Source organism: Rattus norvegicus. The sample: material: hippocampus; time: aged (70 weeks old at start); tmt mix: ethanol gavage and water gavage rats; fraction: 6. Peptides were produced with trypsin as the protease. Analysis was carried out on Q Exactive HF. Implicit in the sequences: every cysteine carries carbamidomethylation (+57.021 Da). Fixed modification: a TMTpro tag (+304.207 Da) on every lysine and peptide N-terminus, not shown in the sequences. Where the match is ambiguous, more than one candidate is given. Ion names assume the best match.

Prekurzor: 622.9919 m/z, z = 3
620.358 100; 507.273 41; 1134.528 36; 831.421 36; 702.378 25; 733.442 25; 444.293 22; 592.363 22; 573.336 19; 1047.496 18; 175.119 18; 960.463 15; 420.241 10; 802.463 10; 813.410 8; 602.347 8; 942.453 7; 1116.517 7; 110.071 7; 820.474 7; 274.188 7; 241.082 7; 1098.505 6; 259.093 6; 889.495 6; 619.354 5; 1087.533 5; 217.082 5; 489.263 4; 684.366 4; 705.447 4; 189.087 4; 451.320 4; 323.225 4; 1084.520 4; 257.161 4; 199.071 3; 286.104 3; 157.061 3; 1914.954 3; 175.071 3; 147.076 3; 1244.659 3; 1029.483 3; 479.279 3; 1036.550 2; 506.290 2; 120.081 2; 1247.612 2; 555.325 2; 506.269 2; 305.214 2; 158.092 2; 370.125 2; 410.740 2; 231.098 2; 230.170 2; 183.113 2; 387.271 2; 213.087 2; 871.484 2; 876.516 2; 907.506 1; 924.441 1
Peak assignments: 175.119 y1, 274.188 y2, 387.271 y3, 444.293 y4, 573.336 y5, 702.378 y6, 831.421 y7, 960.463 y8, 1047.496 y9, 1134.528 y10, 1247.612 y11, 420.241 b1, 507.273 b2, 620.358 b3, 733.442 b4, 820.474 b5, 907.506 b6, 1036.550 b7, 158.092 y1-NH3, 257.161 y2-NH3, 555.325 y5-H2O, 684.366 y6-H2O, 813.410 y7-H2O, 942.453 y8-H2O, 1029.483 y9-H2O, 1116.517 y10-H2O, 489.263 b2-H2O, 602.347 b3-H2O, 802.463 b5-H2O, 889.495 b6-H2O, 479.279 a2, 592.363 a3, 705.447 a4, 147.076 int SS-CO, 157.061 int SS-H2O, 175.071 int SS, 189.087 int SE-CO, 199.071 int SE-H2O, 217.082 int SE, 231.098 int EE-CO, 241.082 int EE-H2O, 259.093 int EE, 305.214 tag ion
Possible identities:
1) DSLISSEEEEGLVR - 99%
Modifications: only the fixed ones
Precursor error: -0.2 ppm
Explained intensity: 89%
Cleavages seen: 13 of 13
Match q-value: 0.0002
Source protein: Metabotropic glutamate receptor 5 (Grm5, P31424)
Location: 115-128
Protein's organism: Rattus norvegicus